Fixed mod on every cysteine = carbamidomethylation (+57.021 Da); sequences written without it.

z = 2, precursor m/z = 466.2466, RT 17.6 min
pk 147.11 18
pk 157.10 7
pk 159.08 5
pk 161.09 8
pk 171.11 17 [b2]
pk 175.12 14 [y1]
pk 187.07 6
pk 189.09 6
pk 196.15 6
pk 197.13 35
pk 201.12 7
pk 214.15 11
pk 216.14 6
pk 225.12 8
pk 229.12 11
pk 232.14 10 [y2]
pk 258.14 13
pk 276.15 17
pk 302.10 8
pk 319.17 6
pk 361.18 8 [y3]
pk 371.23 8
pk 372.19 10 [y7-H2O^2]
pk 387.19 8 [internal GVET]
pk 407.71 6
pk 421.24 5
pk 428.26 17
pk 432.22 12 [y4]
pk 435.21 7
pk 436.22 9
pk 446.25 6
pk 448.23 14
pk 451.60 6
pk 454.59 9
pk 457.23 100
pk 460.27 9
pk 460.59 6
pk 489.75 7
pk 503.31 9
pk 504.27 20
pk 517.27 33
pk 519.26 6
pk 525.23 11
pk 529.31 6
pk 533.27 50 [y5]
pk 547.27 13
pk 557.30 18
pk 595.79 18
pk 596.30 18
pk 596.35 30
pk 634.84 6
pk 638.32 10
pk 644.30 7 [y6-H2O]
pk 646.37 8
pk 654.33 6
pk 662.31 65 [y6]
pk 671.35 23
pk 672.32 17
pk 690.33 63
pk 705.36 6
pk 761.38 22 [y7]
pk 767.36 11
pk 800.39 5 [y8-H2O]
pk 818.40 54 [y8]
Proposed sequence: LGVETAEGR
How sure: very strong, 99%
Modified residues: none
Elemental formula: C38H66N12O15
Calculated mass: 930.4771 Da
Bonds covered: 8 of 8
Measured neutral mass: 930.479 Da
Stretches of unproven order: none

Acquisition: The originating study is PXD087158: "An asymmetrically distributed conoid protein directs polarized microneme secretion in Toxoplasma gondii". Biological source: Toxoplasma gondii ME49. Sample conditions: extract: streptavidin enrichment of biotinylated proteins, in-gel tryptic digest. The proteins were cleaved with trypsin.